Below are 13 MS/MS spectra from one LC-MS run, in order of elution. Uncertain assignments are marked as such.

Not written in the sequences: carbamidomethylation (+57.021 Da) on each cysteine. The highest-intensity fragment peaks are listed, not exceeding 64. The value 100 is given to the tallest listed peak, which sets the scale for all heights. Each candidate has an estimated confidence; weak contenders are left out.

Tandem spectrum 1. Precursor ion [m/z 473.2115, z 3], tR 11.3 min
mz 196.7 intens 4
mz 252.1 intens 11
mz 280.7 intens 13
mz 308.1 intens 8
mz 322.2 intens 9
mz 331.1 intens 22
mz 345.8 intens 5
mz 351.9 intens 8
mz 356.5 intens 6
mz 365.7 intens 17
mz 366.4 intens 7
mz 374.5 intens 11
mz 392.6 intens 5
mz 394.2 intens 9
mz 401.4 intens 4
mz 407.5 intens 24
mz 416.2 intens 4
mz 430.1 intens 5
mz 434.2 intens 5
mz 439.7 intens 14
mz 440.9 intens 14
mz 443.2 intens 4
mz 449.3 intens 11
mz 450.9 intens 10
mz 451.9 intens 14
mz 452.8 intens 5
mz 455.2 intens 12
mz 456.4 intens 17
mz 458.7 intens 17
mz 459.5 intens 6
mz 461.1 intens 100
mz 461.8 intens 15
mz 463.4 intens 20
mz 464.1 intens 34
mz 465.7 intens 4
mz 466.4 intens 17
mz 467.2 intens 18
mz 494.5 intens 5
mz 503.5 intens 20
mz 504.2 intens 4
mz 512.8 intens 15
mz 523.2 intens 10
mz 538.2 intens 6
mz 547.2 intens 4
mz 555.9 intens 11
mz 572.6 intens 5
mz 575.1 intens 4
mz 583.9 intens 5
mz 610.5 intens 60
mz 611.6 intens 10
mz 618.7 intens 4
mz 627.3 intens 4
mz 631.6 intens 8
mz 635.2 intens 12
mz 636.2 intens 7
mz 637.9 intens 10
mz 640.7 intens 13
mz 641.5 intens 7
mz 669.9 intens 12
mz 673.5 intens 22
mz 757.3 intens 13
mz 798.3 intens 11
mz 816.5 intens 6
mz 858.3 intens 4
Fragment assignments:
394.2,y3
523.2,y4
757.3,y6
858.3,y7
640.7,y11^2+
252.1,b4^2+
280.7,b5^2+
331.1,b6^2+
374.5,b7^2+
512.8,b9^2+
322.2,b6-H2O^2+
467.2,precursor-H2O^3+
Candidate: HLDHGTSFESCK (prob. 0.99)
Modified residues: only the fixed ones
From protein: Fructose-bisphosphate aldolase (C8U37_11733, A0A2T5IF45)
Protein's organism: Trichococcus patagoniensis
Precursor neutral mass: 1416.613 Da

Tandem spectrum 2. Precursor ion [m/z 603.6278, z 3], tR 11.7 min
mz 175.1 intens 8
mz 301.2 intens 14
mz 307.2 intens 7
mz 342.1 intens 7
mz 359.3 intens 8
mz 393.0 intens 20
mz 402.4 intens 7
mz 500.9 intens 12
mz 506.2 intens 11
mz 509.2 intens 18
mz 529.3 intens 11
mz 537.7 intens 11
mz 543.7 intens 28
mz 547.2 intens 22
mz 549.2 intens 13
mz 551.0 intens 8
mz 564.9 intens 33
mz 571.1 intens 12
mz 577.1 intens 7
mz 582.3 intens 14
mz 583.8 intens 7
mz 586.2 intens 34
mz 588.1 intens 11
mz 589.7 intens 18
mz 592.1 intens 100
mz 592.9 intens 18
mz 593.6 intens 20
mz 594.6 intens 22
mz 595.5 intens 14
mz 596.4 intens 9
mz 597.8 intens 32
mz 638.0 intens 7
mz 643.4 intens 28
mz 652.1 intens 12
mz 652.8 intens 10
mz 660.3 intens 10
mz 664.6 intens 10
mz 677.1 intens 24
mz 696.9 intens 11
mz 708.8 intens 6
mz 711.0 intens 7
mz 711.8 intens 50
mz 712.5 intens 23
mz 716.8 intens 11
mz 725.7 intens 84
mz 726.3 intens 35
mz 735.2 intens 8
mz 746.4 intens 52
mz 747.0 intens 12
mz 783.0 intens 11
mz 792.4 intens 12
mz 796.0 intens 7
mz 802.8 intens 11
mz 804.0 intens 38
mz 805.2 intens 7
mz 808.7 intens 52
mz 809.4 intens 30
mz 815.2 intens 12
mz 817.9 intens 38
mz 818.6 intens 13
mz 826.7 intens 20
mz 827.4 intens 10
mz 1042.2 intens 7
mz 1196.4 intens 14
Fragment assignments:
175.1,y1
359.3,y3
506.2,y4
664.6,y6
735.2,y7
792.4,y8
1196.4,y12
677.1,y13^2+
301.2,b2
307.2,b4^2+
509.2,b8^2+
537.7,b9^2+
652.1,b12^2+
725.7,b13^2+
817.9,b15^2+
342.1,y3-NH3
643.4,b12-H2O^2+
716.8,b13-H2O^2+
597.8,precursor-H2O^3+
Candidate: YHRRPGSM(+31.99)GAASFPSR (prob. 0.85)
Modified residues: dioxidation on M8
From protein: Large ribosomal subunit protein uL3 (rplC, A0A2T5IPA3)
Protein's organism: Trichococcus patagoniensis
Precursor neutral mass: 1807.862 Da

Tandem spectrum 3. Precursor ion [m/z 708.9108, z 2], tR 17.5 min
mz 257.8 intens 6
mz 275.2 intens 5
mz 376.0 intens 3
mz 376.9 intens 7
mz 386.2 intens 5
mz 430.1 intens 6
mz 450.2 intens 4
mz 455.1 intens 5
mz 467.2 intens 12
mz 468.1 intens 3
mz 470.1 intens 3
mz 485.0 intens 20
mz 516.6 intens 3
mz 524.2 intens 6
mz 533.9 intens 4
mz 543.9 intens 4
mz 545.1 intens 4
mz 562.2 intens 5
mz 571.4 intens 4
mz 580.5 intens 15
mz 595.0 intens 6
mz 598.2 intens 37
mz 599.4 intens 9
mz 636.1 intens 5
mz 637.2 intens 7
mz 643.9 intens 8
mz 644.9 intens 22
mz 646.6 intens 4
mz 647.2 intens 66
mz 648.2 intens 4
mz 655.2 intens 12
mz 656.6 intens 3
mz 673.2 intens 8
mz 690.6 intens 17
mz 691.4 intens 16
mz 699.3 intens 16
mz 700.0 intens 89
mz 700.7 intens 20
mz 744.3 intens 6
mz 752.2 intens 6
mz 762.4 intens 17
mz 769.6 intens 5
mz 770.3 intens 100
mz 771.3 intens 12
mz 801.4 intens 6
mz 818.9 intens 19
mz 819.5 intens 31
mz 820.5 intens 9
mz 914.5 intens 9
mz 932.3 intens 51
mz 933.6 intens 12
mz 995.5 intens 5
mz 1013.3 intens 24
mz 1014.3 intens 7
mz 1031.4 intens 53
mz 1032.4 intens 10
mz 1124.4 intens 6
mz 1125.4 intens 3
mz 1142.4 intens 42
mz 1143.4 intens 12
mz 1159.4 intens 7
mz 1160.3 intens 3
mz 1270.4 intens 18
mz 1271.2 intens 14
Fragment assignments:
275.2,y2
647.2,y6
762.4,y7
819.5,y8
932.3,y9
1031.4,y10
1159.4,y11
485.0,b5
598.2,b6
655.2,b7
770.3,b8
914.5,b10
1013.3,b11
1142.4,b12
1270.4,b13
744.3,y7-H2O
801.4,y8-H2O
467.2,b5-H2O
637.2,b7-H2O
752.2,b8-H2O
995.5,b11-H2O
1124.4,b12-H2O
700.0,precursor-H2O^2+
700.7,precursor-NH3^2+
599.4,b6 isotope
648.2,y6 isotope
771.3,b8 isotope
820.5,y8 isotope
1014.3,b11 isotope
1032.4,y10 isotope
1143.4,b12 isotope
1160.3,y11 isotope
1271.2,b13 isotope
Candidate: SGIKVLGN(+0.98)GSVEKK (prob. 0.98)
Modified residues: deamidation on N8
From protein: Large ribosomal subunit protein uL15 (rplO, A0A2T5IP64)
Protein's organism: Trichococcus patagoniensis
Precursor neutral mass: 1415.807 Da

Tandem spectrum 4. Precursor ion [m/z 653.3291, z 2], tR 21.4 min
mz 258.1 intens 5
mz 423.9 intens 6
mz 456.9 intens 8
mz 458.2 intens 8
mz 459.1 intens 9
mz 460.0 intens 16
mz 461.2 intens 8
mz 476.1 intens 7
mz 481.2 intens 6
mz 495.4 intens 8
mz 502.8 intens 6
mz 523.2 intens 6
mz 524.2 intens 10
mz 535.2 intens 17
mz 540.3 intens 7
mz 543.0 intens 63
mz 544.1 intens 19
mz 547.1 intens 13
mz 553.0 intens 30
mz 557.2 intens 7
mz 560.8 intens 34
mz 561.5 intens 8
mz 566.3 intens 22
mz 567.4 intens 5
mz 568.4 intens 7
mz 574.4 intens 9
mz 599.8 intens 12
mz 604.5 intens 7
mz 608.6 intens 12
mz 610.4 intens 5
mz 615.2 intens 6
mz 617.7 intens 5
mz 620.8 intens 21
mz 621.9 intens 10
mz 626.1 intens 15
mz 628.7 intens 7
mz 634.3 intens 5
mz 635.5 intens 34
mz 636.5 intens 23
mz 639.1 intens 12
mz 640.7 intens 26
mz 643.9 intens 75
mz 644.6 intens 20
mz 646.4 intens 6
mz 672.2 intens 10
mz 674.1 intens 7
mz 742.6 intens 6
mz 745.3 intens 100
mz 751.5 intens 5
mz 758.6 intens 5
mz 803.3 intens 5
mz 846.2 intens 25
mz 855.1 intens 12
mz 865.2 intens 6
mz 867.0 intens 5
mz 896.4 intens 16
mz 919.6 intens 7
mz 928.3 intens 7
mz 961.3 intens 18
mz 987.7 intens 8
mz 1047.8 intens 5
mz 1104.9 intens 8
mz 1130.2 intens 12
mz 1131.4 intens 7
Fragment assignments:
535.2,y4
745.3,y6
846.2,y7
961.3,y8
481.2,y8^2+
553.0,y10^2+
258.1,b3
460.0,b5
560.8,b6
543.0,b6-H2O
643.9,precursor-H2O^2+
544.1,b6-H2O isotope
Candidate: SLGSN(+0.98)TPINM(+15.99)VR (prob. 0.90)
Modified residues: deamidation on N5 and oxidation on M10
From protein: Small ribosomal subunit protein uS5 (rpsE, A0A2T5IP79)
Protein's organism: Trichococcus patagoniensis
Precursor neutral mass: 1304.644 Da

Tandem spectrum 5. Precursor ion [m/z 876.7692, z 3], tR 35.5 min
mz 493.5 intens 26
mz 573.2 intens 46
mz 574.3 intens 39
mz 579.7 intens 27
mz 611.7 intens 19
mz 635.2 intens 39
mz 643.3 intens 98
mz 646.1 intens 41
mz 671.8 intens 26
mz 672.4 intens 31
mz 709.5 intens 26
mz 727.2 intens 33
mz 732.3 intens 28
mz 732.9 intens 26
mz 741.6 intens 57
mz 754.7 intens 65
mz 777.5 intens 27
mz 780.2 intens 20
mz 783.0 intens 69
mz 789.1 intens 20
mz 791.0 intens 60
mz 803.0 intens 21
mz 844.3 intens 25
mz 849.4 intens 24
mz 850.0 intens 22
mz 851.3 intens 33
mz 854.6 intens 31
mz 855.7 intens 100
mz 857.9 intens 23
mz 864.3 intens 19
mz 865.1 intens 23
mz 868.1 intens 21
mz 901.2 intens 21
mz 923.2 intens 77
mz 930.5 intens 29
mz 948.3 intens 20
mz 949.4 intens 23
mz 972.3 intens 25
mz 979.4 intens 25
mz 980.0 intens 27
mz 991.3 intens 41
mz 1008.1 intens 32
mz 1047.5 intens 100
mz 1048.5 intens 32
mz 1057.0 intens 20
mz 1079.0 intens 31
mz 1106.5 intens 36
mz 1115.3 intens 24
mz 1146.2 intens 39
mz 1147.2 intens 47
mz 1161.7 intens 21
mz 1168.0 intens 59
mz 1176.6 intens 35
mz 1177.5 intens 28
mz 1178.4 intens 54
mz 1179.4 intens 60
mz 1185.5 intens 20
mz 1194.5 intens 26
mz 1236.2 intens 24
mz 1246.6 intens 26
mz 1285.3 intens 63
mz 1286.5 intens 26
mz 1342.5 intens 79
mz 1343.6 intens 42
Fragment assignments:
1146.2,y10
1342.5,y12
671.8,y12^2+
923.2,y16^2+
991.3,y17^2+
1176.6,y20^2+
646.1,b5
783.0,b6
1285.3,b10
643.3,b10^2+
741.6,b12^2+
791.0,b13^2+
864.3,b14^2+
732.3,b12-H2O^2+
1343.6,y12 isotope
Candidate: M(+15.99)KQEIHPNYQPVVFMDTTTGFK as its M+1 isotope (prob. 0.90)
Modified residues: oxidation on M1
From protein: Large ribosomal subunit protein bL31B (rpmE2, A0A2T5IF26)
Protein's organism: Trichococcus patagoniensis
Precursor neutral mass: 2627.286 Da (M+1 peak)

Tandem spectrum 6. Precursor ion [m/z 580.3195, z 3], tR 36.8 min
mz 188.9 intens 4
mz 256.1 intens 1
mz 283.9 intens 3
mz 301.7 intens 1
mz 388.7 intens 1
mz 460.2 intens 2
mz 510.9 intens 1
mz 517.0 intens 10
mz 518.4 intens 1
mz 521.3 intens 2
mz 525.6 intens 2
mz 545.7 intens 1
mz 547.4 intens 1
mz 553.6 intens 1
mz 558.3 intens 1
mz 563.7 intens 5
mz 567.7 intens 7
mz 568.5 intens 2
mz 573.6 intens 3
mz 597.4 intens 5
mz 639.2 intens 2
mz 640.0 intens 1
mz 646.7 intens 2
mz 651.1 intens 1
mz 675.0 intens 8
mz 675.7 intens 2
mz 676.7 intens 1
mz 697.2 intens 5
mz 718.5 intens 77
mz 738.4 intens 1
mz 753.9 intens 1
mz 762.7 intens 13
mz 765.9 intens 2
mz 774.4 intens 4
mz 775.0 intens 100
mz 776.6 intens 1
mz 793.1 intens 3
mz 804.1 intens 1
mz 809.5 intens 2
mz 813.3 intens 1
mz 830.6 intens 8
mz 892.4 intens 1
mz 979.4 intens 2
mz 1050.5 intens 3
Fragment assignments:
892.4,y8
979.4,y9
1050.5,y10
525.6,y10^2+
675.0,y13^2+
718.5,y14^2+
775.0,y15^2+
188.9,b2
517.0,y15^3+ or y10-H2O^2+
Candidate: STISANLASVFADQGKK as its M+2 isotope (prob. 0.99)
Modified residues: none
From protein: Tyrosine-protein kinase CpsD (C8U37_102132, A0A2T5IQE0)
Protein's organism: Trichococcus patagoniensis
Precursor neutral mass: 1737.937 Da (M+2 peak)

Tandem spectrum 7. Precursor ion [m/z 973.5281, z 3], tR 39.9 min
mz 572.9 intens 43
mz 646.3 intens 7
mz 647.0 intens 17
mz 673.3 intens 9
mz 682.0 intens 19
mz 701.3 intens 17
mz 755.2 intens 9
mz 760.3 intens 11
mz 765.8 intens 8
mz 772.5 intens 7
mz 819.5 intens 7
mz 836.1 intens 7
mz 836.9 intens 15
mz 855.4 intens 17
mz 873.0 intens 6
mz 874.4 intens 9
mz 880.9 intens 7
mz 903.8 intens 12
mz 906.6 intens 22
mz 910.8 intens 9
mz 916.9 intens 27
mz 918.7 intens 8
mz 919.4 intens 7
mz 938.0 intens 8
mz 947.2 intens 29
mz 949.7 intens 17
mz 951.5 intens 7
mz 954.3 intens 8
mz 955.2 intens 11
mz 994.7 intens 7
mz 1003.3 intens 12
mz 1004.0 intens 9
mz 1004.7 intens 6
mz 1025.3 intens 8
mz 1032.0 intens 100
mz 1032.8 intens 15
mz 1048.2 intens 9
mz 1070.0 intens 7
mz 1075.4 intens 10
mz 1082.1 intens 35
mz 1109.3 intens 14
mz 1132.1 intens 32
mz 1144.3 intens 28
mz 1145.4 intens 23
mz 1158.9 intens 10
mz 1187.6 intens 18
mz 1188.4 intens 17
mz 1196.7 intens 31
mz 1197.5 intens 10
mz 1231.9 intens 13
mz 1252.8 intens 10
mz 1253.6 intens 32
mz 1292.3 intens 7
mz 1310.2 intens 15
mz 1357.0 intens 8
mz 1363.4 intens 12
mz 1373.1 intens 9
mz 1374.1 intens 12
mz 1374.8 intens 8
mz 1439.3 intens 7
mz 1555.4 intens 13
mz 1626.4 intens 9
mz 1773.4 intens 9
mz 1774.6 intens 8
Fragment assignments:
673.3,y6
760.3,y7
1144.3,y11
572.9,y11^2+
646.3,y12^2+
903.8,y17^2+
947.2,y18^2+
1003.3,y19^2+
1032.0,y20^2+
1132.1,y22^2+
755.2,y22^3+
1196.7,y23^2+
1253.6,y24^2+
1374.1,y26^2+
855.4,b8
1025.3,b10
765.8,y15-H2O^2+
938.0,y18-H2O^2+
1145.4,y11 isotope
Candidate: AVELLETVGLSEKADAFPSSLSGGQKQR as its M+1 isotope (prob. 0.98)
Modified residues: none
From protein: Amino acid ABC transporter ATP-binding protein (PAAT family) (C8U37_12314, A0A2T5IBQ3)
Protein's organism: Trichococcus patagoniensis
Precursor neutral mass: 2917.562 Da (M+1 peak)

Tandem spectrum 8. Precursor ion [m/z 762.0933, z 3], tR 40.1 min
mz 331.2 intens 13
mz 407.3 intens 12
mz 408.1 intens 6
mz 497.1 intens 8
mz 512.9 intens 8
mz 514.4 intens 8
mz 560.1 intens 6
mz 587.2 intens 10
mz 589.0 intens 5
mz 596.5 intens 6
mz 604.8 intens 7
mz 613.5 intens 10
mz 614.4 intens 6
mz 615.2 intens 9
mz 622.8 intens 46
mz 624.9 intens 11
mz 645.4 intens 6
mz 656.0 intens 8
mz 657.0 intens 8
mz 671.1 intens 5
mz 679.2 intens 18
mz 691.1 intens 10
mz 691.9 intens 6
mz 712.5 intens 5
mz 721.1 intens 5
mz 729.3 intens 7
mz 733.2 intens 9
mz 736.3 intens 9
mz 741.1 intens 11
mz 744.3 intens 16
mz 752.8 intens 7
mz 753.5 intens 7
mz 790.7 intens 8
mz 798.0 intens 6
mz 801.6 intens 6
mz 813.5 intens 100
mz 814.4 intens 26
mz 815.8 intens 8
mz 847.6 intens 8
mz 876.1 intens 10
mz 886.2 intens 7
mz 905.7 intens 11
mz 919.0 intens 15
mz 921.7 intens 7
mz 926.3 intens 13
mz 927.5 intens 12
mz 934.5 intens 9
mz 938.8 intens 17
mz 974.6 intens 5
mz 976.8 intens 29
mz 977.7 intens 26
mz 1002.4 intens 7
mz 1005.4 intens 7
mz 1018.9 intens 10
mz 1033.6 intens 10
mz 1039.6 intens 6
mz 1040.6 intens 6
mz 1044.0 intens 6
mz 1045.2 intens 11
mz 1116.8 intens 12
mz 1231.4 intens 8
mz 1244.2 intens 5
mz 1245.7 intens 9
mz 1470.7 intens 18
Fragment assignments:
331.2,y3
645.4,y6
813.5,y8
407.3,y8^2+
926.3,y9
1039.6,y10
919.0,y18^2+
733.2,b7
974.6,b9
622.8,b12^2+
679.2,b13^2+
1470.7,b14
736.3,b14^2+
1005.4,b20^2+
587.2,b6-H2O
976.8,y19^2+ or b19^2+
814.4,y8 isotope
Candidate: LSMDSAQKIAAQILPAAKDGVR as its M+1 isotope (prob. 0.98)
Modified residues: none
From protein: PTS system mannose-specific EIIAB component (C8U37_10881, A0A2T5IL11)
Protein's organism: Trichococcus patagoniensis
Precursor neutral mass: 2283.258 Da (M+1 peak)

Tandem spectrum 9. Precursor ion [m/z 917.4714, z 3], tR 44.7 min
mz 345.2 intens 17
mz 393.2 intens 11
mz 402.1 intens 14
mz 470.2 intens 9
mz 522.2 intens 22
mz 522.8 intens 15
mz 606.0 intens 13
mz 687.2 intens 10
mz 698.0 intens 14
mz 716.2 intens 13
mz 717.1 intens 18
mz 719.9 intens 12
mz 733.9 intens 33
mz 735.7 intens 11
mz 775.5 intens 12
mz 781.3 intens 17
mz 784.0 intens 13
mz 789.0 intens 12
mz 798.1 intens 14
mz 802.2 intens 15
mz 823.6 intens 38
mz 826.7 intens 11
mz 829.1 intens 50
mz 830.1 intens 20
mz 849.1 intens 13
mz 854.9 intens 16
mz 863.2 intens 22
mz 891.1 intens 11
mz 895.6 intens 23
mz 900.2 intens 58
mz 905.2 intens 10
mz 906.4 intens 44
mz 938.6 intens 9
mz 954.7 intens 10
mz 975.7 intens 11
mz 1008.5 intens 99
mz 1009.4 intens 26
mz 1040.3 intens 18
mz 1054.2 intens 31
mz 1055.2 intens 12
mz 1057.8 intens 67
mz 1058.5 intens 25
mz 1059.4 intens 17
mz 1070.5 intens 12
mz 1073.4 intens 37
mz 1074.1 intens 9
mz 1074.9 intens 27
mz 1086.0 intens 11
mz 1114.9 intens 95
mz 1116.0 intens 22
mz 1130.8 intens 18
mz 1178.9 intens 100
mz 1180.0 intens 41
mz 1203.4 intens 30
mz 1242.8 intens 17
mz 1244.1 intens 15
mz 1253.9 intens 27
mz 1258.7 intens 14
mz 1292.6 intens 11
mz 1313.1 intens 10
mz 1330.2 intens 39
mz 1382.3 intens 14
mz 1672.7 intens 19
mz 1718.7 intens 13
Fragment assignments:
345.2,y3
717.1,y6
891.1,y8
1054.2,y9
1330.2,y11
1718.7,y14
1008.5,y17^2+
1057.8,y18^2+
1114.9,y19^2+
1178.9,y20^2+
1242.8,y21^2+
829.1,y21^3+
522.2,b4
733.9,b6
784.0,b13^2+
522.8,b13^3+
1073.4,b18^2+
1203.4,b20^2+
1253.9,b21^2+
900.2,b8-H2O
716.2,b6-H2O or b18^3+
1055.2,y9 isotope
Candidate: YTKEIVPSLMEKFEYSSIMQTPK as its M+1 isotope (prob. 0.99)
Modified residues: none
From protein: Large ribosomal subunit protein uL5 (rplE, A0A2T5IP92)
Protein's organism: Trichococcus patagoniensis
Precursor neutral mass: 2749.392 Da (M+1 peak)

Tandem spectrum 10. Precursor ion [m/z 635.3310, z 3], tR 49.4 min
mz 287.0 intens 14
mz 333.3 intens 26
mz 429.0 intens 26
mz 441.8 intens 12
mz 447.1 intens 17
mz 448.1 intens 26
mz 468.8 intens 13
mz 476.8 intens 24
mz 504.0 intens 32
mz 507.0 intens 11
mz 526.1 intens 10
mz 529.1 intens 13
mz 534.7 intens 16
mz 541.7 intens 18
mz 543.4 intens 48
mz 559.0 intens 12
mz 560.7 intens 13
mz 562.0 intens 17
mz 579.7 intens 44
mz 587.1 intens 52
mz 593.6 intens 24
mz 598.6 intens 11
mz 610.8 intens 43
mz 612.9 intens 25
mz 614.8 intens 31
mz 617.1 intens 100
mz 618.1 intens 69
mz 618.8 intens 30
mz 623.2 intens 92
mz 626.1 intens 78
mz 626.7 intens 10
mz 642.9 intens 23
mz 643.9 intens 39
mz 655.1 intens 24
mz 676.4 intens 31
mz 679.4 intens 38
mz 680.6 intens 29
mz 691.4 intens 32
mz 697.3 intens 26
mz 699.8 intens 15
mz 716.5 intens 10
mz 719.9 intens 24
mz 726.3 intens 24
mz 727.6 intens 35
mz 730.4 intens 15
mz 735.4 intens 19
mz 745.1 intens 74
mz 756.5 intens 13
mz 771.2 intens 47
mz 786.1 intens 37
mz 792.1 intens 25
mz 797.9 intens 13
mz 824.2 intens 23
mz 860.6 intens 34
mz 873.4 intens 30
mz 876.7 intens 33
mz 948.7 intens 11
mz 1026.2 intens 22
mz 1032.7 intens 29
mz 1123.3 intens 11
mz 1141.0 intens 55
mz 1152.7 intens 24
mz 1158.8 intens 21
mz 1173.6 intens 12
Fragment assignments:
447.1,y4
504.0,y5
617.1,y6
730.4,y7
579.7,y11^2+
745.1,b6
1026.2,b9
1173.6,b10
587.1,b10^2+
643.9,b11^2+
786.1,b14^2+
429.0,y4-H2O
824.2,b7-H2O
691.4,b12-H2O^2+
287.0,a2
Candidate: QWDTTLPLAM(+15.99)IIGNEGK as its M+1 isotope (prob. 0.99)
Modified residues: oxidation on M10
From protein: 23S rRNA (Guanosine2251-2'-O)-methyltransferase (C8U37_11167, A0A2T5IJJ1)
Protein's organism: Trichococcus patagoniensis
Precursor neutral mass: 1902.971 Da (M+1 peak)

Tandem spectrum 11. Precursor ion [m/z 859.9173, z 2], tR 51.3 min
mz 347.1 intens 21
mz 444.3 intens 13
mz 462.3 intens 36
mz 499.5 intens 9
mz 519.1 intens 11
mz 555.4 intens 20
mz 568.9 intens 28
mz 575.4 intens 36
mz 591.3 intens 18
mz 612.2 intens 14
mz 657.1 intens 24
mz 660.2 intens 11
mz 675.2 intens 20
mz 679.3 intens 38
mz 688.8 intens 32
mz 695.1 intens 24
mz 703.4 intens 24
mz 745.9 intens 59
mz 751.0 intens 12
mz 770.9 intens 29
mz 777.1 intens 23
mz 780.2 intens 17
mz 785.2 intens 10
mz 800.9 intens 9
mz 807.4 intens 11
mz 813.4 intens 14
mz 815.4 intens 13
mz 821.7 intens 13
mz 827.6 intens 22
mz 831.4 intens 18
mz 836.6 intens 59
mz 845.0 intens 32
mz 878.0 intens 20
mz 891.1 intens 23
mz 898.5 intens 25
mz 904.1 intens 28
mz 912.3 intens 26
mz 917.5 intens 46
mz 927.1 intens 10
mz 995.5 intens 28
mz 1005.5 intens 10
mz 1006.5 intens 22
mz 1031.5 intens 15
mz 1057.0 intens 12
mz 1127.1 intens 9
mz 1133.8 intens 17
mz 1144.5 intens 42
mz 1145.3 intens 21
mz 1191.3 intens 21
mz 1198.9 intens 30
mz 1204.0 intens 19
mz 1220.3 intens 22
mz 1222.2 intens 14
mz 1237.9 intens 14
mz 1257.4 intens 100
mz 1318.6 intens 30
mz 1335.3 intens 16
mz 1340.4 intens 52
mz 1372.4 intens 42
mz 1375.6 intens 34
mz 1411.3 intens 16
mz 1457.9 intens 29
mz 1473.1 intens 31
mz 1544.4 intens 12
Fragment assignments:
347.1,y3
462.3,y4
575.4,y5
917.5,y8
1375.6,y12
703.4,b6
1031.5,b9
1144.5,b10
1257.4,b11
1372.4,b12
444.3,y4-H2O
898.5,b8-H2O
675.2,a6
688.8,y12^2+ or y6
1145.3,b10 isotope
Candidate: DDITEEVNN(+0.98)LLDTAR (prob. 0.55) / DDITEEVN(+0.98)NLLDTAR (prob. 0.45)
From protein: Gas vesicle protein (C8U37_109117, A0A2T5IKJ0)
Protein's organism: Trichococcus patagoniensis
Precursor neutral mass: 1717.820 Da

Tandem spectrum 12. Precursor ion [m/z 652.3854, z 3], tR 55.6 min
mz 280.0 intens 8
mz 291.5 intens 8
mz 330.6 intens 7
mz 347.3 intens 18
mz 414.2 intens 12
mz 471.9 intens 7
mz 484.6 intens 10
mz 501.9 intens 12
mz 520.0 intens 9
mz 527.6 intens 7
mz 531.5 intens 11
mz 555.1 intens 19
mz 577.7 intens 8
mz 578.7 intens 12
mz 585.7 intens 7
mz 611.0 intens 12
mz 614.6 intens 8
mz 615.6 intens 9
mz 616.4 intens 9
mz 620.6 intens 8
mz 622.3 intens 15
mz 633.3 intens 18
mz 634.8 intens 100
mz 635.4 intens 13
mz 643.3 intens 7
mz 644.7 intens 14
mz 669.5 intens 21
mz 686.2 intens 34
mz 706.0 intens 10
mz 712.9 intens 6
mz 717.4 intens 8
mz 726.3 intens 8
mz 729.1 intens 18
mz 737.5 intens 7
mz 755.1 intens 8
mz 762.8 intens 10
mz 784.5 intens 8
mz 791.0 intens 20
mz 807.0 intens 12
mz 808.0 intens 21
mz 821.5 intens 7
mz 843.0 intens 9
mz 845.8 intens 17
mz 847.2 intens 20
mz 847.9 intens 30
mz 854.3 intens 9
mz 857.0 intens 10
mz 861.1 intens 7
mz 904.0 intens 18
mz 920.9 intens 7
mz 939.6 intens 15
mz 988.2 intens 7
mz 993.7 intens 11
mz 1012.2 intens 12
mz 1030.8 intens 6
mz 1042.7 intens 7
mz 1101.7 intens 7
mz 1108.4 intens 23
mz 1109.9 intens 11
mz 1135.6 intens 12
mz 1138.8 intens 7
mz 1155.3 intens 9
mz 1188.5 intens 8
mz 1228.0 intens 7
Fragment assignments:
686.2,y7
1108.4,y11
555.1,y11^2+
854.3,y17^2+
904.0,y18^2+
501.9,b5
471.9,b9^2+
1155.3,b11
634.8,b12^2+
762.8,b15^2+
847.9,b17^2+
Candidate: M(+15.99)VAAICIAPVILANAGLLK as its M+1 isotope (prob. 0.85)
Modified residues: oxidation on M1
From protein: Protease I (C8U37_109108, A0A2T5IKJ5)
Protein's organism: Trichococcus patagoniensis
Precursor neutral mass: 1954.134 Da (M+1 peak)

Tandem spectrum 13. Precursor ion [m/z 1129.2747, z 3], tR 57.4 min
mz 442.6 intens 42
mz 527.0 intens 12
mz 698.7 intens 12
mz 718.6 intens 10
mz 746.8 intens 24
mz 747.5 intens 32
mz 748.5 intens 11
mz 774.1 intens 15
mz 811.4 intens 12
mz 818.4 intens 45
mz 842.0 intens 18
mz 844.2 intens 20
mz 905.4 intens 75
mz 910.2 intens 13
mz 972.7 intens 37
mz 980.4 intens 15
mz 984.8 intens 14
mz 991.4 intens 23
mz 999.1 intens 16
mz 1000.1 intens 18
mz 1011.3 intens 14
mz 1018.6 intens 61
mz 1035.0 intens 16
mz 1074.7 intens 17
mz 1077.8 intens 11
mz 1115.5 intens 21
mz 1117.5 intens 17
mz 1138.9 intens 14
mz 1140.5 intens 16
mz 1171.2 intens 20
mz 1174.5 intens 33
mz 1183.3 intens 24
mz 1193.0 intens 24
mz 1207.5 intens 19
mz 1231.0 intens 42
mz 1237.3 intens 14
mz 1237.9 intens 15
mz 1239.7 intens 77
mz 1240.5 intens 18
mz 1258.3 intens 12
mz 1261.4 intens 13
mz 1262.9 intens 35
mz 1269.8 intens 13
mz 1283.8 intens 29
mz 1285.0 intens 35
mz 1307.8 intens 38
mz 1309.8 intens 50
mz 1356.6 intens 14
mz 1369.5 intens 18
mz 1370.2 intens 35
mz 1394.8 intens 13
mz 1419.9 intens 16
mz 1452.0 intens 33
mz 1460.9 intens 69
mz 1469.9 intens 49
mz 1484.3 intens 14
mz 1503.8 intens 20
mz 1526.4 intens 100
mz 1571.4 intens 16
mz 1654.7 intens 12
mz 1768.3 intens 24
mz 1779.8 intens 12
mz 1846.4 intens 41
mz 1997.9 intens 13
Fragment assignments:
747.5,y7
818.4,y8
905.4,y9
1018.6,y10
1231.0,y12
1258.3,y25^2+
1571.4,y31^2+
1237.9,b12
1077.8,b21^2+
1283.8,b25^2+
1369.5,b27^2+
1469.9,b29^2+
1526.4,b30^2+
1011.3,b20-H2O^2+
1174.5,b23-H2O^2+
1460.9,b29-H2O^2+
748.5,y7 isotope
Candidate: NKPETVEAALAIETADGTLNDVILSATTVIGEK as its M+2 isotope (prob. 0.80) / NKPETVEAALAIETADGTLN(+0.98)DVILSATTVIGEK as its M+1 isotope (prob. 0.10)
From protein: Elongation factor Ts (tsf, A0A2T5IK99)
Protein's organism: Trichococcus patagoniensis
Precursor neutral mass: 3384.802 Da (M+2 peak)

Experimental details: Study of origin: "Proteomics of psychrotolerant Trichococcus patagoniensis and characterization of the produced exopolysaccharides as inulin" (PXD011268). The biological material was derived from Trichococcus patagoniensis. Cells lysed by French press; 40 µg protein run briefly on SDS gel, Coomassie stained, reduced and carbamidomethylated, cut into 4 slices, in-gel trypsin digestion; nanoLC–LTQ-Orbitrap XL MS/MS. The sample: strain: DSM 18806T; material: cells; treatment: growth at 0 °C; extract: French press lysate, in-gel tryptic digest; fraction: gel slice d. Cleaved with trypsin. Note that fragmentation was by CID. Expect fragment mass errors of up to 0.5 m/z.